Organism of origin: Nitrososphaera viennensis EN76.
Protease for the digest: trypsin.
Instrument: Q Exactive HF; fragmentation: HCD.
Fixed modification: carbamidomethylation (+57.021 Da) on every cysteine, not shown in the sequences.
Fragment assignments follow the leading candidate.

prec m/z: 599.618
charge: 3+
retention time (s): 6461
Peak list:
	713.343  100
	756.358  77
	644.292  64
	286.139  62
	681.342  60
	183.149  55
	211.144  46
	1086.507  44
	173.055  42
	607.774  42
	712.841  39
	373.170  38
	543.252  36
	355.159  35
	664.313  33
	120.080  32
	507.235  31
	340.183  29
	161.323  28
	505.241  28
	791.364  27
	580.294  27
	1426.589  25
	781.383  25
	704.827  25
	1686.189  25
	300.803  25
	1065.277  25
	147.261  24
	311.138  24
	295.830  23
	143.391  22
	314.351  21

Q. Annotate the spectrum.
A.
507.24 → y5
644.29 → y6
791.36 → y7
543.25 → y9++
607.77 → y10++
664.31 → y11++
712.84 → y12++
756.36 → y13++
173.06 → b2
286.14 → b3
373.17 → b4
580.29 → y6-CH4SO
355.16 → b4-H2O
183.15 → int(PL-CO)
211.14 → int(PL)
340.18 → int(PLE)
120.08 → F immonium

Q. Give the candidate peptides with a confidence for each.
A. DGLSPLEFFFHAM[Oxidation]GGR, 0.99

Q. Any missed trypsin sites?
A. No missed sites.

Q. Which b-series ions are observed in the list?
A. b2, b3 and b4.